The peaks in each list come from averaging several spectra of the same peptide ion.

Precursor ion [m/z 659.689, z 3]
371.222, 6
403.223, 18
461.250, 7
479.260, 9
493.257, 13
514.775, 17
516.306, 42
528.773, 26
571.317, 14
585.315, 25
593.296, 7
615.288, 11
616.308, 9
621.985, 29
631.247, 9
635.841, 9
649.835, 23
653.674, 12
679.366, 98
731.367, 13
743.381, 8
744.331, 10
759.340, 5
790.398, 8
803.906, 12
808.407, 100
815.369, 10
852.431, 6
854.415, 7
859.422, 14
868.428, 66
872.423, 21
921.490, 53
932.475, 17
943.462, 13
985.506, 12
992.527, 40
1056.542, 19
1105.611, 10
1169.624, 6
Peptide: IKEEDKEIALEYLEVR, firm, 99%
PTMs: none
Formula: C88H145N21O30
Calculated monoisotopic mass: 1976.0466 Da
Backbone bonds with an ion: 13 of 15
Assignments:
- b3, 371.222
- y3, 403.223
- y7(2+), 461.250
- b8(2+), 493.257
- y4, 516.306
- b9(2+), 528.773
- b10(2+), 585.315
- b5, 615.288
- y15(3+), 621.985
- b11(2+), 649.835
- parent-H2O(3+), 653.674
- y5, 679.366
- b12(2+), 731.367
- b6, 743.381
- y6-H2O, 790.398
- y13(2+), 803.906
- y6, 808.407
- b14(2+), 852.431
- b7-H2O, 854.415
- y14-H2O(2+), 859.422
- y14(2+), 868.428
- b7, 872.423
- y7, 921.490
- y15(2+), 932.475
- b8, 985.506
- y8, 992.527
- b9, 1056.542
- y9, 1105.611
- b10, 1169.624

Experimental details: Sample organism: Zea mays. Fragmentation mode: CID.